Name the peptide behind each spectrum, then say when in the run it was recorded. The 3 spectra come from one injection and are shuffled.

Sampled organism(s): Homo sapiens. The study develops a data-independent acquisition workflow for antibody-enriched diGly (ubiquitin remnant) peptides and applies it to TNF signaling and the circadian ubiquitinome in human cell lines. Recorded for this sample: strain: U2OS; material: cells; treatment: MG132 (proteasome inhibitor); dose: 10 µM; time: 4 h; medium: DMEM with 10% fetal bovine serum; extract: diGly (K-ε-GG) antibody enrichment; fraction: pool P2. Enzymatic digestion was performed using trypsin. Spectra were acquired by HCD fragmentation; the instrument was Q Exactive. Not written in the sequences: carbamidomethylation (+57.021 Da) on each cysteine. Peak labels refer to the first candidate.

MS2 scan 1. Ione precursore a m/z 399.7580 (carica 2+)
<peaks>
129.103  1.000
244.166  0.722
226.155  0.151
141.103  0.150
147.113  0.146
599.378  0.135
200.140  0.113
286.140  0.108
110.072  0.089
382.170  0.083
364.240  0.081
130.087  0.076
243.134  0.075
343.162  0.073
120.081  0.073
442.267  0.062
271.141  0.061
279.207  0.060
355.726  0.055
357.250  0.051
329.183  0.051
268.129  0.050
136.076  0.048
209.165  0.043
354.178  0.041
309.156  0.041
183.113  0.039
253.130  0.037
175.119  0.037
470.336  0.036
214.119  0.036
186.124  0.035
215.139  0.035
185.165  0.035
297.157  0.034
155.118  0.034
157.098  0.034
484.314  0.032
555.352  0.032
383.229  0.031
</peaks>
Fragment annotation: y1-H2O at 129.103, y1-NH3 at 130.087, y1 at 147.113, b2-NH3 at 183.113, b2 at 200.140, y2-H2O at 226.155, y2 at 244.166, b3 at 329.183, y6-NH3++ at 355.726, y3 at 357.250, y6++ at 364.240, b4 at 442.267, y4 at 470.336, internal-KEII at 484.314, b5 at 555.352, y5 at 599.378
Best match: AKEIIPK, 90%; or AKEILPK, 5%
Mass alone cannot separate the I and L versions.
Recorded at 22.1 min

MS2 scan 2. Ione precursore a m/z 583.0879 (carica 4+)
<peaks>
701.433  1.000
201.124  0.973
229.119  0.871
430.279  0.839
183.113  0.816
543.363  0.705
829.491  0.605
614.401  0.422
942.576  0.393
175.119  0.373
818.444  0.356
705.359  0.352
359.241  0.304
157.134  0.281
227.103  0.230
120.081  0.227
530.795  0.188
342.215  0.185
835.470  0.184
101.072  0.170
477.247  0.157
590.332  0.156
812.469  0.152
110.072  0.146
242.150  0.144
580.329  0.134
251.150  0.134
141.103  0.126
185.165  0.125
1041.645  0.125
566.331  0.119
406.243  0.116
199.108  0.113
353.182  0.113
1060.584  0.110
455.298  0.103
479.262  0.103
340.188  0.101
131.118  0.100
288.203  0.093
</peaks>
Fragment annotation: immonium Q at 101.072, immonium H at 110.072, y1 at 175.119, internal-PE-CO at 199.108, a2 at 201.124, internal-PE at 227.103, b2 at 229.119, internal-LQ at 242.150, internal-LH at 251.150, y2 at 288.203, internal-PEL at 340.188, y3-NH3 at 342.215, b6++ at 353.182, y3 at 359.241, y8-H2O++ at 406.243, y4 at 430.279, internal-IK[GG]V at 455.298, internal-PELH at 477.247, internal-LHLD at 479.262, y5 at 543.363, internal-PELHL at 590.332, y6 at 614.401, y7 at 701.433, b6 at 705.359, y8-NH3 at 812.469, b7 at 818.444, y8 at 829.491, y9 at 942.576, y10 at 1041.645
Best match: LDPELHLDIK[GG]VLQSALAAIR, 99%
Recorded at 101.6 min

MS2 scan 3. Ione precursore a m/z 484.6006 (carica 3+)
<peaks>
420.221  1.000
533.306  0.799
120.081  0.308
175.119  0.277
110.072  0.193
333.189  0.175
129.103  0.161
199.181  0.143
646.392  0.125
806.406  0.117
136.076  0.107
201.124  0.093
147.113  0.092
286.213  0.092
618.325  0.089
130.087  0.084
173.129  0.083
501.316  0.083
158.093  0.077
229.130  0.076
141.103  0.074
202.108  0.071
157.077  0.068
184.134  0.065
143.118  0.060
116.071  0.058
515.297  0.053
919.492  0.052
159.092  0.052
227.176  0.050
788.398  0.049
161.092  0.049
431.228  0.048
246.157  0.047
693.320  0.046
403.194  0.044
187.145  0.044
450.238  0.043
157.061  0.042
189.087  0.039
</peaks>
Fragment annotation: immonium F at 120.081, y1-NH3 at 158.093, a2 at 161.092, internal-IS-CO at 173.129, y1 at 175.119, b2 at 189.087, internal-LL-CO at 199.181, internal-IS at 201.124, internal-LL at 227.176, y2-NH3 at 229.130, y2 at 246.157, y3 at 333.189, y4-NH3 at 403.194, y4 at 420.221, b3 at 431.228, y5-H2O at 515.297, y5 at 533.306, internal-K[GG]FDL at 618.325, y6 at 646.392, b5 at 693.320, b6-H2O at 788.398, b6 at 806.406, b7 at 919.492
Best match: STK[GG]FDLLISSAR, 99%
Recorded at 70.1 min